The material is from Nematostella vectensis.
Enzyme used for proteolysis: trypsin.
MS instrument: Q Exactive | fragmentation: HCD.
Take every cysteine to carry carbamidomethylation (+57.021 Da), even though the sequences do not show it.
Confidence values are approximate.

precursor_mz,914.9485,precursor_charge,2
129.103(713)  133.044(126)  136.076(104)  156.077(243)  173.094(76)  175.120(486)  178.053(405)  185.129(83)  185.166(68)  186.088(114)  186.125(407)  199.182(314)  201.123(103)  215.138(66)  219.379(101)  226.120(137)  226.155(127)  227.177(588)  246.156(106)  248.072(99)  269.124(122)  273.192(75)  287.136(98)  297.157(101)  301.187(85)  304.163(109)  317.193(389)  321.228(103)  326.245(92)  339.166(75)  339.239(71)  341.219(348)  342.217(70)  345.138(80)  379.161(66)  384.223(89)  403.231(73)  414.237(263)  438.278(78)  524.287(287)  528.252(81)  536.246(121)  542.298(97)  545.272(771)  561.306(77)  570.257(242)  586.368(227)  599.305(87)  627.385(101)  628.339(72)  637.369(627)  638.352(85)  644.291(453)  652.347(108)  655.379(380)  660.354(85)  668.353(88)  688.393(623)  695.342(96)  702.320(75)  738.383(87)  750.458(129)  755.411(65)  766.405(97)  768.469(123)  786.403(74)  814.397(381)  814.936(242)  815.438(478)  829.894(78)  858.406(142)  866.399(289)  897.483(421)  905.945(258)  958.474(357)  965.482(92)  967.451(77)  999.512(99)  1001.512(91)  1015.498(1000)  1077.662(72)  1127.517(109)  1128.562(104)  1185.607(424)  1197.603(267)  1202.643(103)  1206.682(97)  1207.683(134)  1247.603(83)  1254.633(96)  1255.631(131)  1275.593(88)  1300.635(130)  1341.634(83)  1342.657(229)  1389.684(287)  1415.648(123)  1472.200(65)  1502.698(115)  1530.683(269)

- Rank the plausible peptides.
  1. IGKDDDGLGPNWSAVER	firm

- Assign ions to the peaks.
  1015.498 = y9 | 175.120 = y1 | 644.291 = b6 | 1185.607 = y11 | 814.397 = b8 | 958.474 = y8 | 1530.683 = y14 | 414.237 = b4 | 905.945 = p-H2O++ | 858.406 = y16++ | 1300.635 = y12 | 1415.648 = y13 | 269.124 = int. GPN | 304.163 = y2 | 287.136 = y2-NH3 | 829.894 = y15++ | 561.306 = y5 | 786.403 = a8 | 403.231 = y3
Probably mixed in: LLVCSGPGNNGGDGLVAAR (2+), giving 227.177 = b2 | 246.156 = y2 | 317.193 = y3 | 326.245 = b3 | 586.368 = y6 | 815.438 = y9 | 1197.603 = y13